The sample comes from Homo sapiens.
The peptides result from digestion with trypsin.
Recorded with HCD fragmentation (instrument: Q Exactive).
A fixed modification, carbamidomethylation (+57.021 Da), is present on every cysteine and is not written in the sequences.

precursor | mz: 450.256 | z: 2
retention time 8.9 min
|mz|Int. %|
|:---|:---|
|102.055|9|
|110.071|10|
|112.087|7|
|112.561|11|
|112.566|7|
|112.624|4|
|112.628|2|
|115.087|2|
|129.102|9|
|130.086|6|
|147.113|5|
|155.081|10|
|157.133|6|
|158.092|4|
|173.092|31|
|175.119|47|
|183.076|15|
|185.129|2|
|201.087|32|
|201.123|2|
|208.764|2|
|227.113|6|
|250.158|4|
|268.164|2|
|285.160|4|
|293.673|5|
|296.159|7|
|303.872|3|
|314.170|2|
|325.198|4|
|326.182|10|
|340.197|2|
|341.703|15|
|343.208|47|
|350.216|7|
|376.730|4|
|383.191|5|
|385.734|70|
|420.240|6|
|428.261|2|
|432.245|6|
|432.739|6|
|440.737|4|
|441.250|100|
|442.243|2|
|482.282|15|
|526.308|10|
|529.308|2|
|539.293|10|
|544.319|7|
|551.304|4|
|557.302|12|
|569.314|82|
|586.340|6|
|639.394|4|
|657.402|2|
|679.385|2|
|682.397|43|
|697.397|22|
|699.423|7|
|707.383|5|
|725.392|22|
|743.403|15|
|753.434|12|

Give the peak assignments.
441.25 = precursor-H2O(2+) | 569.31 = y5-NH3 | 385.73 = y7(2+) | 343.21 = y3 | 175.12 = y1 | 682.40 = y6-NH3 | 201.09 = b2 | 173.09 = a2 | 725.39 = b7 | 697.40 = a7 | 482.28 = y4-NH3 | 183.08 = b2-H2O | 341.70 = y6-NH3(2+) | 557.30 = b5 | 753.43 = y7-NH3 | 326.18 = y3-NH3 | 539.29 = b5-H2O | 102.06 = a1 | 112.09 = immonium R-NH3 | 296.16 = b3-H2O | 699.42 = y6 | 350.22 = y6(2+) | 157.13 = int. AL-CO | 586.34 = y5 | 293.67 = y5(2+) | 707.38 = b7-H2O | 383.19 = b4-H2O | 250.16 = y4(2+) | 325.20 = y3-H2O | 285.16 = y5-NH3(2+) | 376.73 = y7-H2O(2+) | 158.09 = y1-NH3 | 314.17 = b3 | 201.12 = int. LS | 185.13 = int. AL | 529.31 = a5 | 428.26 = int. ALSR

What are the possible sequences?
1. EALSRPAR - near certain